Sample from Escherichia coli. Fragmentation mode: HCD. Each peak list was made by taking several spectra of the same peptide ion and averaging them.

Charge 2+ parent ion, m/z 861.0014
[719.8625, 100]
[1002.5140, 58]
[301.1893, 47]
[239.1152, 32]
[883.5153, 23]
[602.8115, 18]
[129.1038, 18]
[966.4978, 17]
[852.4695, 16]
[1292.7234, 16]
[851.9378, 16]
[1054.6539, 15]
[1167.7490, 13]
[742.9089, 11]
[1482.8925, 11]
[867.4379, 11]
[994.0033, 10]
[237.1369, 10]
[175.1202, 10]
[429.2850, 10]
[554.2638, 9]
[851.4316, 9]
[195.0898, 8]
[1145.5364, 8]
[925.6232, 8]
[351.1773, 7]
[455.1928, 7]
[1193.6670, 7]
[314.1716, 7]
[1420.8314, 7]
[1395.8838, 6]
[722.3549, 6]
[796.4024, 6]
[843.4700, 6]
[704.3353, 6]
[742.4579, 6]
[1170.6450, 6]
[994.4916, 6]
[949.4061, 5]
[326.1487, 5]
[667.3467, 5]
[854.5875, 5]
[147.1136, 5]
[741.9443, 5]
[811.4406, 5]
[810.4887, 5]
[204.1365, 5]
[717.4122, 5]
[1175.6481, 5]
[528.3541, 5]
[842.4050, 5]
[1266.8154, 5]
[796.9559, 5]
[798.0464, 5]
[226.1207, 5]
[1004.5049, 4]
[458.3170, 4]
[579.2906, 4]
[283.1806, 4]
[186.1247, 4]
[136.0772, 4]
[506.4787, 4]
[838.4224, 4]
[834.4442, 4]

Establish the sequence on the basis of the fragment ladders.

The precursor m/z of 861.0014 at charge 2+ translates to a neutral mass of 1719.988 Da.

Reading the y ions from the C-terminus, with water plus a proton (19.018) as the start:
y1 147.1136: +128.0958 = K
y2 204.1365: +57.0229 = G
y3 301.1893: +97.0528 = P
y4 429.2850: +128.0957 = K
y5 528.3541: +99.0691 = V
y(n) 854.5875: +326.2334 = residues left unassigned
y(n) 925.6232: +71.0357 = A
y(n) 1054.6539: +129.0307 = E
y(n) 1167.7490: +113.0951 = L/I
y(n) 1266.8154: +99.0664 = V
y(n) 1482.8925: +216.0771 = a mass that would fit C + L/I, or D + T, or E + S
MH+ - last y ion: 238.10 = a mass that would fit H + T

b-ion ladder, read starting at the N-terminus, from a single proton (1.007):
b2 239.1152: +238.1079 = a mass that would fit H + T
b3 326.1487: +87.0335 = S
b4 455.1928: +129.0441 = E
b5 554.2638: +99.0710 = V
b6 667.3467: +113.0829 = L/I
b7 796.4024: +129.0557 = E
b8 867.4379: +71.0355 = A
b9 966.4978: +99.0599 = V
b11 1193.6670: +227.1692 = a mass that would fit K + V
b12 1292.7234: +99.0564 = V
b13 1420.8314: +128.1080 = K
(MH+ - H2O) less the final b ion: 282.15 = residues left unassigned

Together the steps give [gap 238.1079]SEVLEAV[gap 227.1692]VKPGK, with each open stretch written as its mass. Leu and Ile weigh the same, so both are written L.

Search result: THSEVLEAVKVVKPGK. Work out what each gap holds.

TH weighs 238.107, for the gap of 238.1079.
KV weighs 227.163, for the gap of 227.1692.
Total: 1719.988 Da calculated, 1719.988 Da from the precursor.

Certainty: very strong, 99%
Peaks accounted for: 301.1893 y3 | 239.1152 b2 | 129.1038 y1-H2O | 966.4978 b9 | 1292.7234 b12 | 1054.6539 y10 | 1167.7490 y11 | 1482.8925 y14 | 867.4379 b8 | 429.2850 y4 | 554.2638 b5 | 925.6232 y9 | 455.1928 b4 | 1193.6670 b11 | 314.1716 internal LEA | 1420.8314 b13 | 1395.8838 y13 | 796.4024 b7 | 742.4579 y14 2+ isotope | 326.1487 b3 | 667.3467 b6 | 854.5875 y8 | 147.1136 y1 | 741.9443 y14 2+ | 810.4887 y15 2+ | 204.1365 y2 | 1175.6481 b11-H2O | 528.3541 y5 | 1266.8154 y12 | 283.1806 y3-H2O | 186.1247 y2-H2O